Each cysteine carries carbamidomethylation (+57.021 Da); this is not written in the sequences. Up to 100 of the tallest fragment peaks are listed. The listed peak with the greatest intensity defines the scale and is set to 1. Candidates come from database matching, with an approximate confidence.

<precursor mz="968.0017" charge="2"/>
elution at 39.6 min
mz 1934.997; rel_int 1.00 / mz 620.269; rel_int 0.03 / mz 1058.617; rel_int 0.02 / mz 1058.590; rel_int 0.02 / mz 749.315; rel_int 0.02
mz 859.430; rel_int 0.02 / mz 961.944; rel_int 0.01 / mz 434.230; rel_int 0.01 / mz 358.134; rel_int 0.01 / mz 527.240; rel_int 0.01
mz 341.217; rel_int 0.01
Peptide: GANDYVEKPFGVGELLAR
ID confidence: 0.60
Labelled peaks:
b4	358.134
b6	620.269
b7	749.315
y10	1058.590
prec	1934.997

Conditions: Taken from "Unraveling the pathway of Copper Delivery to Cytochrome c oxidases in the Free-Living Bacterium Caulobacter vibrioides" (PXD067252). The material is from Caulobacter vibrioides NA1000. Sample details: strain: NA1000; material: whole cells. The peptides result from digestion with trypsin. The instrument was timsTOF Pro.